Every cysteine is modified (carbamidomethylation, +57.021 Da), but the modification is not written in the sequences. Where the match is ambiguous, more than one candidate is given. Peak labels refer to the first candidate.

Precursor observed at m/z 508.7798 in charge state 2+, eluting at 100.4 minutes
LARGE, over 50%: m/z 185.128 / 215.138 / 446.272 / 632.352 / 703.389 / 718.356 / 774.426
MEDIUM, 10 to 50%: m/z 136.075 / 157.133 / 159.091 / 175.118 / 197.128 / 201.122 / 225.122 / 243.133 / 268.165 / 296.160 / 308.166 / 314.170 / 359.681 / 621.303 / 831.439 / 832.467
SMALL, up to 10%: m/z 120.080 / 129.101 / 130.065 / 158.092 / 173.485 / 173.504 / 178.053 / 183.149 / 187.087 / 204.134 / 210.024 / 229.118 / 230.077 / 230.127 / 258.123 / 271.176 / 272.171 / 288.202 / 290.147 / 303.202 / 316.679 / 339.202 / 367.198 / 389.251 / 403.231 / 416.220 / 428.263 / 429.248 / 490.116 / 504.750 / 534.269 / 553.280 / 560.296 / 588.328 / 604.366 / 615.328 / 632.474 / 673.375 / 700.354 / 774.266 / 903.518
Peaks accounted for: 175.118 -> y1, 288.202 -> y2, 389.251 -> y3, 446.272 -> y4, 632.352 -> y5, 316.679 -> y5 2+, 703.389 -> y6, 774.426 -> y7, 243.133 -> b2, 314.170 -> b3, 158.092 -> y1-NH3, 271.176 -> y2-NH3, 428.263 -> y4-H2O, 429.248 -> y4-NH3, 615.328 -> y5-NH3, 308.166 -> y5-NH3 2+, 225.122 -> b2-H2O, 296.160 -> b3-H2O, 367.198 -> b4-H2O, 553.280 -> b5-H2O, 215.138 -> a2, 157.133 -> int LA-CO, 185.128 -> int LA, 230.127 -> int AW-CO, 258.123 -> int AW, 159.091 -> immonium W
Candidate: ELAAWGTLR
Confidence: confident
Other possibilities: n/a
PTMs: none
Chemical formula: C46H73N13O13
Precursor mass error: -0.0 ppm
Share of listed intensity explained: 66%
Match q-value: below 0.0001
Protein: Antigen peptide transporter 1 (Tap1, P21958)
Taxon: Mus musculus
Stretches of unproven order: E1-L2

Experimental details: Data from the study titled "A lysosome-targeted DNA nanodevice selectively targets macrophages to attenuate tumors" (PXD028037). Sample organism: Mus musculus. Cells lysed in 4% sodium deoxycholate, reduced with DTT, alkylated with iodoacetamide, trypsin digested overnight, SDC removed by TFA precipitation, desalted on Oasis HLB µElution plate; LC-MS/MS on Orbitrap Fusion Lumos. Cleavage enzyme: trypsin. The peptide ions were fragmented by HCD; the mass spectrometer was Orbitrap Fusion Lumos.